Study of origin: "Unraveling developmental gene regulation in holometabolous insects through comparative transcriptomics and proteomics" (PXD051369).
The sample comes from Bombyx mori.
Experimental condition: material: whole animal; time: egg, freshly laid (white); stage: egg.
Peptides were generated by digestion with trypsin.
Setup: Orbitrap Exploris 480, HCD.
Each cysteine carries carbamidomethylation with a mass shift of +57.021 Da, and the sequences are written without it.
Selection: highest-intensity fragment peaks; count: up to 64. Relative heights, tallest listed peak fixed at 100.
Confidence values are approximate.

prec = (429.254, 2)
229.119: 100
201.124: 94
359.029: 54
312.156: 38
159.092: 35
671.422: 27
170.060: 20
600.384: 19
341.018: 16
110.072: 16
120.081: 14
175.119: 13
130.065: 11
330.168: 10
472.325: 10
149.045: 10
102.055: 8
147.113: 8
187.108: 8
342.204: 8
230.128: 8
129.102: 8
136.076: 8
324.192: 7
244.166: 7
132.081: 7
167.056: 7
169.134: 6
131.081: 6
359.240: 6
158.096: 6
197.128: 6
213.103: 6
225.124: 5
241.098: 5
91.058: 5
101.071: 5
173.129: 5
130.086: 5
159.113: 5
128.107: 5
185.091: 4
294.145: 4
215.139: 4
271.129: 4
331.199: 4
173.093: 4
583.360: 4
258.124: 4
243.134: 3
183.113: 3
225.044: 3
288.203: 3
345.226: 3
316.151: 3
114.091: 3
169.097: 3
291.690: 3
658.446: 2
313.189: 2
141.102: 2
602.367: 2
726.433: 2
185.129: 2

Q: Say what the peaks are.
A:
y1: 175.119
y2: 288.203
y3: 359.240
y4: 472.325
y5: 600.384
y6: 671.422
b2: 258.124
y5-NH3: 583.360
a2: 230.128
immonium Q: 101.071
immonium W: 159.092

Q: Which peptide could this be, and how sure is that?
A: WAQLALR, probability 99%

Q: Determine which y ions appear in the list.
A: y1, y2, y3, y4, y5 and y6.

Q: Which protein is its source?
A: PX domain-containing protein (A0A8R1WKL5), residues 180 to 186 (not unique: other genes encoding it, 1).